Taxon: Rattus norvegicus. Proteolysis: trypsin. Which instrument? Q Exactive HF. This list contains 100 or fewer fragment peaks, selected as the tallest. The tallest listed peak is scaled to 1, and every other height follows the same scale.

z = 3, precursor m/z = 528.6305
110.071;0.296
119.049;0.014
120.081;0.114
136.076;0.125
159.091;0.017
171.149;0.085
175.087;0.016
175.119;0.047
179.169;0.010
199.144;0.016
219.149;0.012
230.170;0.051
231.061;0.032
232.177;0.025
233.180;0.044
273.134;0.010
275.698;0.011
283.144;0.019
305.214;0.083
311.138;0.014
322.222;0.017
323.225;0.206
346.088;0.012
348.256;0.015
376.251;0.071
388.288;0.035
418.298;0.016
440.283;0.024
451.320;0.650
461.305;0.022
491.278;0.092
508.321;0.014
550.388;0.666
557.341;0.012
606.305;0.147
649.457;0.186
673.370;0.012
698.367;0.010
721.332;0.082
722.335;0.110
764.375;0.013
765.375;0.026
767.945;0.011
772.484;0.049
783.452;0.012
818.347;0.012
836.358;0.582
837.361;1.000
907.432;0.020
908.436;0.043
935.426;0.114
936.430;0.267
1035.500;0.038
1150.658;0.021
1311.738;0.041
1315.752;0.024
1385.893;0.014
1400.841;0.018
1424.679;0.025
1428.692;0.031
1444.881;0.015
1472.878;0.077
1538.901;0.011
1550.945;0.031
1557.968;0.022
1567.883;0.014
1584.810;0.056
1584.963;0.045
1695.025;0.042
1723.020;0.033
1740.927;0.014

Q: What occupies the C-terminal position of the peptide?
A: The residue is lysine (K).

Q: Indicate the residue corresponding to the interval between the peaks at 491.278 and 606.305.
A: The step is 115.027; aspartate (D) has residue mass 115.027 and matches it.

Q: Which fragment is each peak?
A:
mz,ion
171.149,int(VV-CO)
199.144,int(VV)
231.061,int(DD)
275.698,y2^2
305.214,whole tag
346.088,int(DDD)
348.256,a1
376.251,b1
451.320,y1
491.278,b2
550.388,y2
606.305,b3
649.457,y3
721.332,b4
818.347,b5-H2O
836.358,b5
907.432,a6
935.426,b6

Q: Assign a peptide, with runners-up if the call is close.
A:
  (tmtpro)-ADDDDVVVK(tmtpro): 0.99

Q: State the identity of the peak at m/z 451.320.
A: The identity of the m/z 451.320 peak is y1: the last residue (K), charge 1+.

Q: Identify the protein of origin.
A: Talin 2 (Tln2, D3ZA84), residues 2500 to 2508 (other genes whose proteins hold it: 1).

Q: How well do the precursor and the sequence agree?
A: By calculation the m/z is 528.6306, which means an error of -0.2 ppm.